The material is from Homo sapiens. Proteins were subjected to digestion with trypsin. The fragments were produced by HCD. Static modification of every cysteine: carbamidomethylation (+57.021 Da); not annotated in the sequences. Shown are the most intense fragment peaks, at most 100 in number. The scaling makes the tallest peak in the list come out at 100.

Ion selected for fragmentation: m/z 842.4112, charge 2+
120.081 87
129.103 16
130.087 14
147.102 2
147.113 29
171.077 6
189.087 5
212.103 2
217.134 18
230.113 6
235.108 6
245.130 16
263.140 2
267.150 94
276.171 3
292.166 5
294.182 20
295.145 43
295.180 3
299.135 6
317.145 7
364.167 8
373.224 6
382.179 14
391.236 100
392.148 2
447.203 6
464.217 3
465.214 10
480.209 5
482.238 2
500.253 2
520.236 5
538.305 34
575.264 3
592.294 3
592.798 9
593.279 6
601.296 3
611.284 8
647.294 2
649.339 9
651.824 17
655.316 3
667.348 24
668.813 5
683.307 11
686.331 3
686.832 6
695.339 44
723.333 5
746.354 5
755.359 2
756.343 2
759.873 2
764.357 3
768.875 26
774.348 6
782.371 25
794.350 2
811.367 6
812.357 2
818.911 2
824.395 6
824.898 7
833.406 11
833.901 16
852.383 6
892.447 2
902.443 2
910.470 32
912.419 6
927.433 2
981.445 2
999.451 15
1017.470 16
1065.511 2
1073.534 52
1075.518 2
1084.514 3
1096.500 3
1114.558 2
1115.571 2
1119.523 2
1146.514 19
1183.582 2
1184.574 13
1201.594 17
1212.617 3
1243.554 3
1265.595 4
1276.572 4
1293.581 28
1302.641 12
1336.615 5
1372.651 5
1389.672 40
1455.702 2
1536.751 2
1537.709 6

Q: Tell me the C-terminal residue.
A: That is lysine (K).

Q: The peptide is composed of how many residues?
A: Peptide length = 13 residues.

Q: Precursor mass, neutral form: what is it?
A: With 1.00728 as the proton mass, (m/z − 1.00728) × 2 = 1682.808 Da.

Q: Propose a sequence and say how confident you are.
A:
1) FFSTQYKDEFPFK	0.99

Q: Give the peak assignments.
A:
mz,ion
391.24,y3
267.15,a2
120.08,immonium F
1073.53,y8
695.34,y11++
295.15,b2
1389.67,y11
538.31,y4
910.47,y7
147.11,y1
1293.58,b10
768.88,y12++
782.37,y6
667.35,y5
294.18,y2
1146.51,b9
217.13,int(FP-CO)
1201.59,y9
651.82,y10++
1017.47,b8
129.10,y1-H2O
245.13,int(FP)
833.90,prec-NH3++
999.45,b8-H2O
130.09,y1-NH3
382.18,b3
1184.57,y9-NH3
1302.64,y10
833.41,prec-H2O++
465.21,b4-H2O
649.34,y5-H2O
364.17,b3-H2O
611.28,b5
317.15,int(STQ)
299.14,int(STQ-H2O)
686.83,y11-NH3++
230.11,int(TQ)
235.11,int(FS)
171.08,int(ST-H2O)
1537.71,b12
774.35,b6
593.28,b5-H2O
373.22,y3-H2O
1372.65,y11-NH3
292.17,int(YK)
189.09,int(ST)
746.35,a6
480.21,int(STQY)
1265.60,a10
276.17,y2-H2O
764.36,y6-H2O
464.22,int(FSTQ)
686.33,y11-H2O++
592.29,y9-H2O++
601.30,y9++
1183.58,y9-H2O
756.34,b6-H2O
902.44,b7
392.15,int(DEF)
1536.75,y12
647.29,b10++
212.10,int(TQ-H2O)
759.87,y12-H2O++

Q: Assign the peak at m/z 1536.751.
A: Assignment for m/z 1536.751: y12, i.e. the last 12 residues (FSTQYKDEFPFK), charge 1+.

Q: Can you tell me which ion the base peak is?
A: The ion y3 gives the peak at m/z 391.236; it corresponds to the last 3 residues (PFK), charge 1+.

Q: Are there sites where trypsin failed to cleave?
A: 1, after K7.